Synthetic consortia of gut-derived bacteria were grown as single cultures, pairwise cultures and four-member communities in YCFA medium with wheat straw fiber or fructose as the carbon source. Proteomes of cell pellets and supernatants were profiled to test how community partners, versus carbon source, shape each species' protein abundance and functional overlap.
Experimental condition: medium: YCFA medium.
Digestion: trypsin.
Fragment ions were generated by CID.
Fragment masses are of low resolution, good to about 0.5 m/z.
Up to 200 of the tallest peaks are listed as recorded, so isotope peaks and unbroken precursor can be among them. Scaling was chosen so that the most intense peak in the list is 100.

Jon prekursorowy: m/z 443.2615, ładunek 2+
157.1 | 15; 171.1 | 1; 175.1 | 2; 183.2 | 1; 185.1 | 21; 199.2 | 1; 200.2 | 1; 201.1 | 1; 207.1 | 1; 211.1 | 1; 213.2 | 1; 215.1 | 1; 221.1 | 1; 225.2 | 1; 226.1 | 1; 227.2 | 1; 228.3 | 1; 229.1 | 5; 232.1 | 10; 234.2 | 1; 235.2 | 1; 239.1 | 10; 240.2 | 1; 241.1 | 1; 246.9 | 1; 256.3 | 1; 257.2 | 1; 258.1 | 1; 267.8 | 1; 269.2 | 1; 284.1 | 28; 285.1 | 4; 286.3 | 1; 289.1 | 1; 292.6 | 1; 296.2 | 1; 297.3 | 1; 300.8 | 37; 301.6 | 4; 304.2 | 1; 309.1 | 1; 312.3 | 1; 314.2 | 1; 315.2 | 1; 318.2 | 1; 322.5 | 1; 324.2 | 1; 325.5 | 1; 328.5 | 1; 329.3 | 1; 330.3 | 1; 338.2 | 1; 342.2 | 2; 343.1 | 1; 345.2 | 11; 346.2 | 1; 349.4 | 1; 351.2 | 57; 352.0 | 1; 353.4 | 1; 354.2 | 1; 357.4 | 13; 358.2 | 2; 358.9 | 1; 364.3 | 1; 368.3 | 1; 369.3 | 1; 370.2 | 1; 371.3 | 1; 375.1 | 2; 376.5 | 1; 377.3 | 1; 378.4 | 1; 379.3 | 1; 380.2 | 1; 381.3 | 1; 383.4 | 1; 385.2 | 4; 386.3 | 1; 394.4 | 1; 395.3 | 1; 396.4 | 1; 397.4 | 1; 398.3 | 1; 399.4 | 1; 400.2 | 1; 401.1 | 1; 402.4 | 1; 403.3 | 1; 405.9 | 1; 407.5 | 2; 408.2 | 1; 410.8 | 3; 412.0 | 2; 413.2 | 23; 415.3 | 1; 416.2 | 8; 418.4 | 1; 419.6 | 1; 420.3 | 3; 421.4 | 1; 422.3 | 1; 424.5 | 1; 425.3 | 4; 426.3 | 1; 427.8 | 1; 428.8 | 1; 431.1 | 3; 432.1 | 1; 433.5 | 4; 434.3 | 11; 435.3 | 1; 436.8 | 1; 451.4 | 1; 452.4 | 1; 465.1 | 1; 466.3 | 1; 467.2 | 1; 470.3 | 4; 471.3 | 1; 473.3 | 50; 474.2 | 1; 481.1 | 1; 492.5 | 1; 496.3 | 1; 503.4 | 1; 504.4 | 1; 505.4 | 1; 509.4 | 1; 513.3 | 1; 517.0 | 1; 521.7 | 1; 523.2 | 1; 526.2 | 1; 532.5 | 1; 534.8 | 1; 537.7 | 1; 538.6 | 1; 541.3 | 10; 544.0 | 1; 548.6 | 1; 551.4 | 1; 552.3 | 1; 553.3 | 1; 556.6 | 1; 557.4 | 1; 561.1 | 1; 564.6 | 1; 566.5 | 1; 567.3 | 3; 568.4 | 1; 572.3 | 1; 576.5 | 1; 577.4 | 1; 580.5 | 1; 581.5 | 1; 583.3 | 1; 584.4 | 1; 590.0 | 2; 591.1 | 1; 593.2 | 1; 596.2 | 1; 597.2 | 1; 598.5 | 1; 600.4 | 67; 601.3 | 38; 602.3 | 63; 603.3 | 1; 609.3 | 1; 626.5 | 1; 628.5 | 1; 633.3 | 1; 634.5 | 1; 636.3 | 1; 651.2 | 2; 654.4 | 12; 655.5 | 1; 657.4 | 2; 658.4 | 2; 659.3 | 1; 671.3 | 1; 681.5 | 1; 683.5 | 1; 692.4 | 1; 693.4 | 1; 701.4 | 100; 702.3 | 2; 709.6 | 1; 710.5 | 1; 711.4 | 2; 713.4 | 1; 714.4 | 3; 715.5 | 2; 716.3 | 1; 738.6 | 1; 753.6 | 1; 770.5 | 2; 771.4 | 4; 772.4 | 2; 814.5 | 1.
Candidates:
1. AIVEGAIGR	0.99
Modifications: none
Formula: C38H68N12O12
Monoisotopic mass: 884.5080 Da
Precursor mass error: +0.5 ppm
Share of listed intensity explained: 58%
Backbone bonds with an ion: 7 of 8
Protein: Polyribonucleotide nucleotidyltransferase (pnp, A0A1M6CEG3)
Residues: 519-527
Organism: Butyrivibrio fibrisolvens
Explained peaks:
y2: 232.1
y3: 345.2
y4: 416.2
y5: 473.3
y6: 602.3
y7: 701.4
y7^2: 351.2
b2: 185.1
b3: 284.1
b4: 413.2
b5: 470.3
b6: 541.3
b7: 654.4
b8: 711.4
y7-H2O^2: 342.2
a4: 385.2
a2 or y1-H2O: 157.1
precursor-H2O^2: 434.3
b5 M+1: 471.3
y5 M+1: 474.2
y6 M+1: 603.3
b7 M+1: 655.5
y7 M+1: 702.3